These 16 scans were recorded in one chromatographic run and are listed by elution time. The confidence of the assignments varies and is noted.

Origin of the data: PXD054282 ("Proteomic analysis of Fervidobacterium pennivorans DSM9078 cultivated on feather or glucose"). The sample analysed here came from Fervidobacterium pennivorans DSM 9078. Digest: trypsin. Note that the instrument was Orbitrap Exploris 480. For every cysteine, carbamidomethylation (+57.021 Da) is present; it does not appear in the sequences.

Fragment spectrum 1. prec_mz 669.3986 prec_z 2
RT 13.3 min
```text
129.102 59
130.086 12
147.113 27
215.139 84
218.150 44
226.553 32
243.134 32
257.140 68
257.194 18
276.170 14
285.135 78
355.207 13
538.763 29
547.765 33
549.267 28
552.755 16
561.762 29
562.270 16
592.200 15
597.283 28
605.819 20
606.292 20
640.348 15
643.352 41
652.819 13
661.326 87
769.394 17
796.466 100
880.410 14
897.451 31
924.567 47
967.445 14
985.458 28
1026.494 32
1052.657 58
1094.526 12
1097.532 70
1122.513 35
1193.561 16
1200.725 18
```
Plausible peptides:
#1 HFKKPPREVAK via the M+1 peak [99%]
Backbone bonds with an ion: 5 of 10
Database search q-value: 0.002
Taxon: Fervidobacterium pennivorans
Explained peaks:
  147.113 y1
  218.150 y2
  796.466 y7
  924.567 y8
  1052.657 y9
  285.135 b2
  129.102 y1-H2O
  130.086 y1-NH3
  257.140 a2

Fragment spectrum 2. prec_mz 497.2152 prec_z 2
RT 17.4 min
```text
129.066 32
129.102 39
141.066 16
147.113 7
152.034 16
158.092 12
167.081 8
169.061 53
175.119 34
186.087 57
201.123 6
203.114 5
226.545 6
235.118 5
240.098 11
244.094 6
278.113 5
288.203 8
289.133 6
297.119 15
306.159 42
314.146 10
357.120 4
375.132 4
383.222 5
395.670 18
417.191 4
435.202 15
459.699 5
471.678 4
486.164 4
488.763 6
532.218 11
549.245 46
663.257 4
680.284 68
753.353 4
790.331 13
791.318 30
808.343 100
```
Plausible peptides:
#1 GQQMNEMR [99%]
Backbone bonds with an ion: 6 of 7
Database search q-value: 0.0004
Taxon: Fervidobacterium pennivorans
Peptide ends: one end was not made by the enzyme
Explained peaks:
  175.119 y1
  306.159 y2
  435.202 y3
  549.245 y4
  680.284 y5
  808.343 y6
  186.087 b2
  314.146 b3
  289.133 y2-NH3
  417.191 y3-H2O
  532.218 y4-NH3
  663.257 y5-NH3
  790.331 y6-H2O
  791.318 y6-NH3
  395.670 y6-H2O++
  459.699 y7-H2O++
  169.061 b2-NH3
  297.119 b3-NH3
  158.092 a2
  244.094 int(NE)
  357.120 int(MNE-H2O)
  375.132 int(MNE)

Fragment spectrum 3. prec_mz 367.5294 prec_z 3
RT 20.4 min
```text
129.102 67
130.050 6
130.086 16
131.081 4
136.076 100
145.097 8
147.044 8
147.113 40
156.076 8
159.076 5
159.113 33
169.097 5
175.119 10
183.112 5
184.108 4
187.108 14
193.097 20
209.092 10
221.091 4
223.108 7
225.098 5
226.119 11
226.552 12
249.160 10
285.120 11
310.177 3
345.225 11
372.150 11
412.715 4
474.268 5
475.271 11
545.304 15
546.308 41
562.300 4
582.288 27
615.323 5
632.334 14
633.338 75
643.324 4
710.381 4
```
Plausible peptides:
#1 YLNKPLSHE [90%]
Backbone bonds with an ion: 5 of 8
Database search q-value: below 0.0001
Taxon: Fervidobacterium pennivorans
Peptide ends: one end was not made by the enzyme
Explained peaks:
  285.120 y2
  372.150 y3
  582.288 y5
  710.381 y6
  412.715 y7++
  130.050 y1-H2O
  249.160 a2
  136.076 immonium Y

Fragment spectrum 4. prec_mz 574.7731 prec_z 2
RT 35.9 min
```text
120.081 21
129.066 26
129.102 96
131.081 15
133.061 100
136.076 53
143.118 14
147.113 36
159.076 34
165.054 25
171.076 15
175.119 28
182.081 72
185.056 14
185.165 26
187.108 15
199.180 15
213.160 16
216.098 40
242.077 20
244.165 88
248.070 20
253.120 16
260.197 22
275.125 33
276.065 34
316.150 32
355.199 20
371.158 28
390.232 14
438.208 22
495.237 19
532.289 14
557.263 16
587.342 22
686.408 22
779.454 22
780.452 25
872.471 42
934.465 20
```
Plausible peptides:
#1 TNPM[Oxidation]HIVSAY [35%]
#2 DCGEVTLEPK via the M+1 peak [30%]
#3 anything else [35%]
More than one peptide fits the precursor and some of the fragments.
Explained peaks (top candidate):
  182.081 y1
  253.120 y2
  216.098 b2
  136.076 immonium Y

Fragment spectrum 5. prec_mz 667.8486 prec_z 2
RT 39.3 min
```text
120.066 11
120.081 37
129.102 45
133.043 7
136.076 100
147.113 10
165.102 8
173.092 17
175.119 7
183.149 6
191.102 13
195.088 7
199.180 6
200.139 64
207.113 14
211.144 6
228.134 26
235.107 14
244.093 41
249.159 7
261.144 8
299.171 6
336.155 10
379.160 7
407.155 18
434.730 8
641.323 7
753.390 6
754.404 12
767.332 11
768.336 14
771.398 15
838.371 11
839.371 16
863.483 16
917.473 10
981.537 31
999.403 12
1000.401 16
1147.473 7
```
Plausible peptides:
#1 NIAKEQSPLYAT [99%]
Backbone bonds with an ion: 7 of 11
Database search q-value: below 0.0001
Taxon: Fervidobacterium pennivorans
Peptide ends: one end was not made by the enzyme
Explained peaks:
  120.066 y1
  191.102 y2
  228.134 b2
  299.171 b3
  771.398 b7
  434.730 b8++
  981.537 b9
  173.092 y2-H2O
  336.155 y3-H2O
  753.390 b7-H2O
  200.139 a2
  183.149 int(PL-CO)
  207.113 int(YA-CO)
  211.144 int(PL)
  235.107 int(YA)
  136.076 immonium Y

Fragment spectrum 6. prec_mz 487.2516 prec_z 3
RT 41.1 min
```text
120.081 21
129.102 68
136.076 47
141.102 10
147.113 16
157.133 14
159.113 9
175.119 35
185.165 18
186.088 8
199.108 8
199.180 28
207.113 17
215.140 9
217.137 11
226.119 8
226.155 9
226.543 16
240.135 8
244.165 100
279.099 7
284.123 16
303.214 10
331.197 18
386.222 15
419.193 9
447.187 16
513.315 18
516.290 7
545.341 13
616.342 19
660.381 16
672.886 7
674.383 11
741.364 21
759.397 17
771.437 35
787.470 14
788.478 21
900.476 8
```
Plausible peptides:
#1 PADYIEPELEKR [99%]
Backbone bonds with an ion: 8 of 11
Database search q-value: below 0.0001
Taxon: Fervidobacterium pennivorans
Explained peaks:
  175.119 y1
  303.214 y2
  545.341 y4
  674.383 y5
  771.437 y6
  386.222 y6++
  900.476 y7
  284.123 b3
  447.187 b4
  141.102 a2
  419.193 a4
  136.076 immonium Y

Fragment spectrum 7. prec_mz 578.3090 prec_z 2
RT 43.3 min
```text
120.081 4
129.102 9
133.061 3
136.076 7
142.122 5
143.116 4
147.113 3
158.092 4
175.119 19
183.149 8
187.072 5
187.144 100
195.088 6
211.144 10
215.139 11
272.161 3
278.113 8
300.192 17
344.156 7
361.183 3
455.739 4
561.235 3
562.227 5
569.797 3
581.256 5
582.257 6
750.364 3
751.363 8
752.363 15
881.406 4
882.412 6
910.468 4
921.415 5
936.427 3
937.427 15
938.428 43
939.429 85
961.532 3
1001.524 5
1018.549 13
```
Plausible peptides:
#1 HGIMRPAFIN [75%]
#2 anything else [25%]
Explained peaks:
  133.061 y1
  961.532 y8
  1018.549 y9
  195.088 b2
  910.468 b8
  455.739 b8++
  1001.524 y9-NH3
  569.797 precursor-NH3++
  120.081 immonium F

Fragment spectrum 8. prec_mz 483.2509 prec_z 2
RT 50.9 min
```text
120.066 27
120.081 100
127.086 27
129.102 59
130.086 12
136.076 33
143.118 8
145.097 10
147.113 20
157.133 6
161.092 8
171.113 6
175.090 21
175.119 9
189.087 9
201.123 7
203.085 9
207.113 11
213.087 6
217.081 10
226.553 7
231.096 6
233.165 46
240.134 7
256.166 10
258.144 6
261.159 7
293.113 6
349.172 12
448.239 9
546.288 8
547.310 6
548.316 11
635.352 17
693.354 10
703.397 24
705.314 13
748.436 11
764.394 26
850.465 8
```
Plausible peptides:
#1 KLGVDFGET [55%]
#2 anything else [45%]
Explained peaks:
  120.066 y1
  231.096 y2-H2O
  120.081 immonium F

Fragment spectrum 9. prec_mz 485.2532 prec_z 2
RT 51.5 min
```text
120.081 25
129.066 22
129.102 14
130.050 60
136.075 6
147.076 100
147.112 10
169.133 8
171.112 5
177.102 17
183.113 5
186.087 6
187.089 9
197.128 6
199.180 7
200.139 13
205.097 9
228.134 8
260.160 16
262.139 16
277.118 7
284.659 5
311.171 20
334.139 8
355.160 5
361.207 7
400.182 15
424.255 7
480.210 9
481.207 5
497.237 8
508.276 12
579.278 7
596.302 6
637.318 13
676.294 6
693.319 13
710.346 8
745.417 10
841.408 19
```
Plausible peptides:
#1 LGDNPVNIQ [99%]
Backbone bonds with an ion: 6 of 8
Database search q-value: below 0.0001
Taxon: Fervidobacterium pennivorans
Peptide ends: one end was not made by the enzyme
Explained peaks:
  147.076 y1
  260.160 y2
  171.112 b2
  400.182 b4
  497.237 b5
  596.302 b6
  710.346 b7
  129.066 y1-H2O
  130.050 y1-NH3
  480.210 b5-NH3
  579.278 b6-NH3
  693.319 b7-NH3
  169.133 int(PV-CO)
  197.128 int(PV)
  200.139 int(NI-CO)
  228.134 int(NI)
  311.171 int(NPV)
  424.255 int(PVNI)

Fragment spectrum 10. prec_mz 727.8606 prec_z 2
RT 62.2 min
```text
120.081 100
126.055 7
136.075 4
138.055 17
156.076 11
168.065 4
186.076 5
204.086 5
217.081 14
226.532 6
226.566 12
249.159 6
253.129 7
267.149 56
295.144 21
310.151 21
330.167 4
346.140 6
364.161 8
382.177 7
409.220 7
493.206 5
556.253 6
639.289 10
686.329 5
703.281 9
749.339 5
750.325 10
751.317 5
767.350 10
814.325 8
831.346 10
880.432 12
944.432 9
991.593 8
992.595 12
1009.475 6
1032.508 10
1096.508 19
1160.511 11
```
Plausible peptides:
#1 YIPGQAFTIDDSK [60%]
#2 anything else [40%]
Explained peaks:
  249.159 a2
  330.167 int(TID)
  120.081 immonium F
  136.075 immonium Y

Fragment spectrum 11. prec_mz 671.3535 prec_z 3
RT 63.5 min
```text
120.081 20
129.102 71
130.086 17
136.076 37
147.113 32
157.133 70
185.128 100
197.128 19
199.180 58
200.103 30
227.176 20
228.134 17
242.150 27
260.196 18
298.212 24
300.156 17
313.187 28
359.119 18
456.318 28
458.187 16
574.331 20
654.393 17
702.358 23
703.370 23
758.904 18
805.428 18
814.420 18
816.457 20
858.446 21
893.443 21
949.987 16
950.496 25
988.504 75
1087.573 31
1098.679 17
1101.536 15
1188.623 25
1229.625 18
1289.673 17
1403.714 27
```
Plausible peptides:
#1 ILDENVVKDYW[Oxidation]AKFQK [35%]
#2 anything else [65%]
Explained peaks:
  147.113 y1
  1101.536 y8
  1229.625 y9
  893.443 y14++
  949.987 y15++
  227.176 b2
  129.102 y1-H2O
  130.086 y1-NH3
  199.180 a2
  313.187 int(NVV)
  359.119 int(DEN)
  458.187 int(DENV)
  120.081 immonium F
  136.076 immonium Y
  950.496 y15++ 13C

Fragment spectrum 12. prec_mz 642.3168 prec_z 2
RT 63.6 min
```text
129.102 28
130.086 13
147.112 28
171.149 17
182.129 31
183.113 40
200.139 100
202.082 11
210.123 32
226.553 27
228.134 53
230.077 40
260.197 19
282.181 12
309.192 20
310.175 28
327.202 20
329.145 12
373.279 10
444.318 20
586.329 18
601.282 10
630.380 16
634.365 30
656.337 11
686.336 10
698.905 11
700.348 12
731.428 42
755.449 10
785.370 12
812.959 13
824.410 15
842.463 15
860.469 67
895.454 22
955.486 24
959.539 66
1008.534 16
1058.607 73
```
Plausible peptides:
#1 NDVGLEGYAAFK [90%]
Backbone bonds with an ion: 4 of 11
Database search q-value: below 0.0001
Taxon: Fervidobacterium pennivorans
Peptide ends: one end was not made by the enzyme
Explained peaks:
  147.112 y1
  656.337 y6
  955.486 y9
  230.077 b2
  329.145 b3
  129.102 y1-H2O
  130.086 y1-NH3
  202.082 a2

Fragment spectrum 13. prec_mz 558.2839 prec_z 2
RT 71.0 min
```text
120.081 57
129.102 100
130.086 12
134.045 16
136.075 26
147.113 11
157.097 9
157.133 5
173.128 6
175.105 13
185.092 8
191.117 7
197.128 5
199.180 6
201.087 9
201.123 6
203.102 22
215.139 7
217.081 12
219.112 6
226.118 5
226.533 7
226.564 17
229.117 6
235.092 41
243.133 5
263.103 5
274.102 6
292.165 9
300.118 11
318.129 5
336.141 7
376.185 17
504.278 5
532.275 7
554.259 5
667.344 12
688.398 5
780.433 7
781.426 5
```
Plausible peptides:
#1 YKFDLITTD [99%]
Backbone bonds with an ion: 6 of 8
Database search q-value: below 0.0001
Taxon: Fervidobacterium pennivorans
Peptide ends: one end was not made by the enzyme
Explained peaks:
  134.045 y1
  235.092 y2
  336.141 y3
  292.165 b2
  554.259 b4
  667.344 b5
  780.433 b6
  217.081 y2-H2O
  318.129 y3-H2O
  376.185 int(FDL)
  504.278 int(KFDL)
  120.081 immonium F
  136.075 immonium Y

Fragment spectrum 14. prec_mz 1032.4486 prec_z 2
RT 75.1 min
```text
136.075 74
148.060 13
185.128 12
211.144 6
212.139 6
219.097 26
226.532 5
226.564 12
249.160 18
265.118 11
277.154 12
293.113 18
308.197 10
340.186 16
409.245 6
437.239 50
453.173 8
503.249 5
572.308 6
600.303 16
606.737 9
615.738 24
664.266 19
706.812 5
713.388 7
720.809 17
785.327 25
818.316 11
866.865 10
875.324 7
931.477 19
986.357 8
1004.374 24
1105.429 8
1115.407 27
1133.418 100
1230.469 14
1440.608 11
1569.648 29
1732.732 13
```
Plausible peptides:
#1 EYMQEHGEEPPLEYIAE [99%]
Backbone bonds with an ion: 12 of 16
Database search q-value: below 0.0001
Taxon: Fervidobacterium pennivorans
Peptide ends: one end was not made by the enzyme
Explained peaks:
  148.060 y1
  219.097 y2
  931.477 y8
  293.113 b2
  818.316 b6
  875.324 b7
  1004.374 b8
  1133.418 b9
  1230.469 b10
  615.738 b10++
  664.266 b11++
  1440.608 b12
  720.809 b12++
  1569.648 b13
  785.327 b13++
  1732.732 b14
  866.865 b14++
  986.357 b8-H2O
  1115.407 b9-H2O
  606.737 b10-H2O++
  265.118 a2
  1105.429 a9
  185.128 int(IA)
  211.144 int(PL)
  249.160 int(YI-CO)
  277.154 int(YI)
  308.197 int(PPL)
  340.186 int(PLE)
  437.239 int(EPPL)
  453.173 int(EHGE)
  503.249 int(PLEY)
  600.303 int(PPLEY)
  713.388 int(PPLEYI)
  136.075 immonium Y

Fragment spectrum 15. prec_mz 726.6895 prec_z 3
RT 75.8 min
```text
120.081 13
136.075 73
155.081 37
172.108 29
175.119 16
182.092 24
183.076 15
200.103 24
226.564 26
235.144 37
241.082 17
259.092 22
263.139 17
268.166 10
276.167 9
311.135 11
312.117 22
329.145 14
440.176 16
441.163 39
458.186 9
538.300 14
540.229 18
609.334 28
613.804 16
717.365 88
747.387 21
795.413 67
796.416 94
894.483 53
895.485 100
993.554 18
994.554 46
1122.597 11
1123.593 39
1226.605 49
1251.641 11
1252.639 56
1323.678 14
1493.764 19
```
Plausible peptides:
#1 VYAGMYPGLPEYYEELRK [60%]
#2 anything else [40%]
Explained peaks:
  1226.605 y9
  613.804 y9++
  1493.764 y12
  747.387 y12++
  263.139 b2
  235.144 a2
  136.075 immonium Y

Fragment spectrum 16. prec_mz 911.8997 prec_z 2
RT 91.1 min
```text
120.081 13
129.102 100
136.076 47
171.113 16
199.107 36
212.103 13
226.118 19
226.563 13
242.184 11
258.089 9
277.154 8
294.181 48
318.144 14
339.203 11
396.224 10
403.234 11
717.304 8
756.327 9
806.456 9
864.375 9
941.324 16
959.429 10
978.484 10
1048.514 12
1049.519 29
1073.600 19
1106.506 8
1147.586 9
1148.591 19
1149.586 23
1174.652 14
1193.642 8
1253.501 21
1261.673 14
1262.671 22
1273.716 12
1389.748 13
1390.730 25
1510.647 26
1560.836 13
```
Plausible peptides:
#1 TPNPCFFCNDYIKF [90%]
Backbone bonds with an ion: 5 of 13
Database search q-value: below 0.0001
Taxon: Fervidobacterium pennivorans
Peptide ends: one end was not made by the enzyme
Explained peaks:
  294.181 y2
  959.429 y7
  1106.506 y8
  1510.647 y11
  199.107 b2
  717.304 b6
  864.375 b7
  277.154 y2-NH3
  171.113 a2
  120.081 immonium F
  136.076 immonium Y